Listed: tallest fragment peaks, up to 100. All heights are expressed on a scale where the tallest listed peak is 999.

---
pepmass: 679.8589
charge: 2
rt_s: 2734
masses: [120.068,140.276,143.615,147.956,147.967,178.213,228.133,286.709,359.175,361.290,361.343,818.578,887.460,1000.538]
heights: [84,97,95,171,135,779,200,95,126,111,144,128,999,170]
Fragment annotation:
- 887.460: y(7)
- 1000.538: y(8)
- 228.133: b(3)
- 359.175: b(4)
Plausible peptides:
- GGIMLPEK[+114.0429]SQGK (prob. 0.85)
- GGIMLPEKSQGK[+114.0429] (prob. 0.05)
These differ only in where the modification sits.
Error: +0.6 ppm
Share of listed intensity explained: 45%
Bond coverage: 3 of 11
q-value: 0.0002
Observed mass: 1357.703 Da
Order not shown by the fragments: G1-I3, P6-K12

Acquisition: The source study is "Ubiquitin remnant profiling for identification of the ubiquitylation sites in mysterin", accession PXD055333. Sample organism: Homo sapiens. Conditions of this sample: strain: HEK293T; material: cells; genotype: mysterin RING finger and RZ finger mutant (H4014N/H4509A) overexpression; extract: K-ε-GG ubiquitin remnant peptide enrichment. Protease: trypsin. Fragmentation by HCD; spectra measured on Orbitrap Fusion Lumos.